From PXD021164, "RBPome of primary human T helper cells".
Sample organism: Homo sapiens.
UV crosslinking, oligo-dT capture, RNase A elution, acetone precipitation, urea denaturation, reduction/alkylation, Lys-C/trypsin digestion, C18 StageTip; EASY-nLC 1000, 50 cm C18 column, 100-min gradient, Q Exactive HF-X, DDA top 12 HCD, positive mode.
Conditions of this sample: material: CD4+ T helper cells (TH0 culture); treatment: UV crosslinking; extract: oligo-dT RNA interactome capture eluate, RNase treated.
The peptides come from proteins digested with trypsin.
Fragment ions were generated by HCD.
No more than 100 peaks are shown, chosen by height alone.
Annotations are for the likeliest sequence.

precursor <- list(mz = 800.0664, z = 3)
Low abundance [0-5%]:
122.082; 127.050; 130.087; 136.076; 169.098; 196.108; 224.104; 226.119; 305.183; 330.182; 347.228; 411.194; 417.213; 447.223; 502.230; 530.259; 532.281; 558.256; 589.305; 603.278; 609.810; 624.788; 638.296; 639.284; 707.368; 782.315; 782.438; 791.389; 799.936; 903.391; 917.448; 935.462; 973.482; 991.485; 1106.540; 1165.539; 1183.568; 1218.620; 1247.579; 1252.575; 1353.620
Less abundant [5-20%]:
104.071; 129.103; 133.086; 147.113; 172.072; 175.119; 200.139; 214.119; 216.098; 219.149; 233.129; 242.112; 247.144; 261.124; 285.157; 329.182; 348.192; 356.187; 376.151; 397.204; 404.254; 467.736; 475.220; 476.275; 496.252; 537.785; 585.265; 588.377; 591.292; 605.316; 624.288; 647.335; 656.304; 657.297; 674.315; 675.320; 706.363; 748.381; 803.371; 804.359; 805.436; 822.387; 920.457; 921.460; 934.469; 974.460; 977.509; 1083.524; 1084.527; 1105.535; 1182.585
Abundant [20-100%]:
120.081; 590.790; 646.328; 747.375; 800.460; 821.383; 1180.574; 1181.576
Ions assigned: y1 = 147.113, y3 = 347.228, y4 = 476.275, y5 = 605.316, y6 = 706.363, y7 = 805.436, y8 = 920.457, y9 = 1083.524, y10 = 1180.574, y10++ = 590.790, b2 = 242.112, b4 = 502.230, b5 = 603.278, b6 = 674.315, b7 = 821.383, b8 = 934.469, b9 = 991.485, b10 = 1105.535, b11 = 1218.620, y1-H2O = 129.103, y1-NH3 = 130.087, b2-H2O = 224.104, b5-H2O = 585.265, b6-H2O = 656.304, b7-H2O = 803.371, b9-H2O = 973.482, a2 = 214.119, internal GN = 172.072, internal PY-CO = 233.129, internal PY = 261.124, internal LGN = 285.157, internal PYD = 376.151, internal PYDV = 475.220, internal PPYTA = 530.259, Imm-F = 120.081, Imm-Y = 136.076, y10++ isotope = 591.292, b6 isotope = 675.320, y6 isotope = 707.368, b7 isotope = 822.387, y8 isotope = 921.460, y9 isotope = 1084.527, b10 isotope = 1106.540, y10 isotope = 1181.576, y10 2nd isotope = 1182.585
Possible identities:
* [Carbamidomethyl]-SPPYTAFLGNLPYDVTEESIK (confidence 0.40)
* something else (confidence 0.60)
Measured neutral mass: 2397.177 Da